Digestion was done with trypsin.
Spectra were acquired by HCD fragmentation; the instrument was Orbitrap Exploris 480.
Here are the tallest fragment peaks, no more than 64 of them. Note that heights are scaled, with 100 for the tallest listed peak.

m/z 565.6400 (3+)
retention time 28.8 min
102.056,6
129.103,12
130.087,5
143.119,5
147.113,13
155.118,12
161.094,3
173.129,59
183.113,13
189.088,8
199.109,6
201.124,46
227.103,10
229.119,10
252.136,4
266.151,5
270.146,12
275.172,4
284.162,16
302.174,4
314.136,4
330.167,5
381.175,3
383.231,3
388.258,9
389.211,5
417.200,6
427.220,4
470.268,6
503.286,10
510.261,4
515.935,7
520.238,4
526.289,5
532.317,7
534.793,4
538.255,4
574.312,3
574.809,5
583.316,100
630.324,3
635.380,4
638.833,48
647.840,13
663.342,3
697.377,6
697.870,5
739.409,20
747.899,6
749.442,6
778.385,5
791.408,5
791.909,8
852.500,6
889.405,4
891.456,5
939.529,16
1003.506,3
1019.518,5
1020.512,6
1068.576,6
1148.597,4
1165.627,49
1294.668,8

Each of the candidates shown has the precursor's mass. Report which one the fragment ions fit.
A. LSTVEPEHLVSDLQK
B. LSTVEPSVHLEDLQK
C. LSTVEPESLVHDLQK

(C)
Matched b and y ions: 17 for A, 15 for B and 19 for C.

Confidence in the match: high
Marked peaks: 102.06 -> imm E; 129.10 -> y1-18; 130.09 -> y1-17; 147.11 -> y1; 161.09 -> internal ST-28; 173.13 -> a2; 183.11 -> b2-18; 189.09 -> internal ST; 199.11 -> internal EP-28; 201.12 -> b2; 227.10 -> internal EP; 229.12 -> internal VE; 275.17 -> y2; 284.16 -> b3-18; 302.17 -> b3; 314.14 -> internal PES; 330.17 -> internal TVE; 383.23 -> b4-18; 388.26 -> y3; 417.20 -> internal STVE; 427.22 -> internal TVEP; 470.27 -> y8^2; 503.29 -> y4; 526.29 -> internal PESLV; 534.79 -> y9^2; 574.31 -> y10-18^2; 574.81 -> y10-17^2; 583.32 -> y10^2; 638.83 -> y11-18^2; 647.84 -> y11^2; 697.38 -> y12^2; 739.41 -> y6; 747.90 -> y13^2; 791.41 -> y14^2; 791.91 -> y14^2 iso1; 852.50 -> y7; 939.53 -> y8; 1068.58 -> y9; 1148.60 -> y10-17; 1165.63 -> y10; 1294.67 -> y11